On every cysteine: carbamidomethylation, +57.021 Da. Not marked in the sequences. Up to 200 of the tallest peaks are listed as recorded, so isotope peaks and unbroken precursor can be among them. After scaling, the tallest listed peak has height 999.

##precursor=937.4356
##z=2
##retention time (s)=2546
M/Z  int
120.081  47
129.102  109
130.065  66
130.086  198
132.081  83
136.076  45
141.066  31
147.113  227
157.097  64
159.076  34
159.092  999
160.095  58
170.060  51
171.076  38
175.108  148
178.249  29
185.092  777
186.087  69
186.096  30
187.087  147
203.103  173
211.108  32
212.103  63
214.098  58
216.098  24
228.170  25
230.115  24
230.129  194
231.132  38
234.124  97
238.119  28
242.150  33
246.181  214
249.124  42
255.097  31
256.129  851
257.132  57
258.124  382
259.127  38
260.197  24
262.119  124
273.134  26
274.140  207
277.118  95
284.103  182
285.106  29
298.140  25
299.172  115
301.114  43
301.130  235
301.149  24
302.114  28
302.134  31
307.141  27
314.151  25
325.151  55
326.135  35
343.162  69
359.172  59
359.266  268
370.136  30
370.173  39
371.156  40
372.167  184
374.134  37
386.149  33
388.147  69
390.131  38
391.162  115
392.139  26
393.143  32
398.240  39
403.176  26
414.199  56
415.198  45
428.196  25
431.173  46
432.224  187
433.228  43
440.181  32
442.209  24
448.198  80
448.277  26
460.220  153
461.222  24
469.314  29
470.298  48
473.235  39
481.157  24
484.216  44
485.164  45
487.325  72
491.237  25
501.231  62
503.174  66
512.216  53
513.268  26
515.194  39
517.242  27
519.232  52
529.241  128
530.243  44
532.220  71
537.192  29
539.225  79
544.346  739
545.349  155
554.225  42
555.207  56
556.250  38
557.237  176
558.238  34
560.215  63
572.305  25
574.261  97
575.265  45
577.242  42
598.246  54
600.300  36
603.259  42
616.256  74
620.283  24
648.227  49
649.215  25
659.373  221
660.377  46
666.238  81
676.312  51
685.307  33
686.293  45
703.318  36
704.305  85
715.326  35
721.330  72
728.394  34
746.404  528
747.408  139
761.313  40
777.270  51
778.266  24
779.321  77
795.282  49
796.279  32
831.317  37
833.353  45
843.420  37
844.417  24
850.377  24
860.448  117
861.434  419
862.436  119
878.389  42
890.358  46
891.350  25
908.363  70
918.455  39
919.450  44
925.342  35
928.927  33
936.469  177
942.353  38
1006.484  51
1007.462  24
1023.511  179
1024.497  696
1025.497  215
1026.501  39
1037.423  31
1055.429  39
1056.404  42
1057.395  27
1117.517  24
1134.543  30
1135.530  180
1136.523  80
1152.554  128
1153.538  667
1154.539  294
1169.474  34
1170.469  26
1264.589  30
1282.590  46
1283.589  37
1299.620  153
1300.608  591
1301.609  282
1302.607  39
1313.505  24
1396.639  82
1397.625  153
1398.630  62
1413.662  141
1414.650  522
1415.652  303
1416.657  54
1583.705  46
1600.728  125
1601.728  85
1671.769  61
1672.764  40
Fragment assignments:
imm. F	120.081
y1-18	129.102
y1-17	130.086
imm. Y	136.076
y1	147.113
imm. W	159.092
imm. W isotope	160.095
a2	175.108
b2-18	185.092
internal GQ	186.087
b2-18 isotope	186.096
b2	203.103
y2-18	228.170
internal AW-28	230.129
internal AW-28 isotope	231.132
internal NF-28	234.124
internal QL	242.150
y2	246.181
internal FE-28	249.124
b3-18	256.129
b3-18 isotope	257.132
internal AW	258.124
internal AW isotope	259.127
internal NF	262.119
internal WN-28	273.134
b3	274.140
internal FE	277.118
internal GQL	299.172
internal DGQ	301.114
internal WN	301.130
internal WN isotope	302.134
internal TAW	359.172
y3	359.266
internal AWN	372.167
internal SDGQ	388.147
internal NFE	391.162
internal GQLV	398.240
internal DGQL	414.199
a4	432.224
a4 isotope	433.228
internal FEY	440.181
b4-18	442.209
internal WNF	448.198
b4	460.220
b4 isotope	461.222
y4-18	469.314
y4-17	470.298
internal YN(deam)SD	481.157
y4	487.325
internal AWNF	519.232
y5	544.346
y5 isotope	545.349
internal NFEY	554.225
internal FEYN(deam)	555.207
b5-18	556.250
b5-17	557.237
b5-17 isotope	558.238
b5	574.261
b5 isotope	575.265
internal WNFE	577.242
y6	659.373
y6 isotope	660.377
b6-18	703.318
b6-17	704.305
b6	721.330
y7-18	728.394
y7	746.404
y7 isotope	747.408
b7-17	833.353
y8-18	843.420
y8-18 isotope	844.417
b7	850.377
y8	861.434
y8 isotope	862.436
y15-17^2+	878.389
p-17^2+	928.927
y9-18	1006.484
y9-17	1007.462
y9	1024.497
y9 isotope	1025.497
y9 2nd isotope	1026.501
y10-18	1135.530
y10-18 isotope	1136.523
y10	1153.538
y10 isotope	1154.539
y11-18	1282.590
y11-18 isotope	1283.589
y11	1300.608
y11 isotope	1301.609
y11 2nd isotope	1302.607
b11-17	1313.505
y12-18	1396.639
y12-17	1397.625
y12-17 isotope	1398.630
y12	1414.650
y12 isotope	1415.652
y12 2nd isotope	1416.657
y13-17	1583.705
y13	1600.728
y13 isotope	1601.728
y14	1671.769
y14 isotope	1672.764
Rank 1: TTAWNFEYN(deam)SDGQLVK
Probability: 98%
Modifications: deamidation on N9
Molecular formula: C84H120N20O29
Calculated monoisotopic mass: 1872.8530 Da
Share of listed intensity explained: 76%
Bonds covered: 14 of 15
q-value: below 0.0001
Observed mass: 1872.857 Da

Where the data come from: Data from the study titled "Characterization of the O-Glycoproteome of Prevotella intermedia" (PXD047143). The sample originates from Prevotella intermedia ATCC 25611 = DSM 20706. Recorded for this sample: strain: ATCC 25611. The protease here was trypsin. MS used: Orbitrap Fusion Lumos.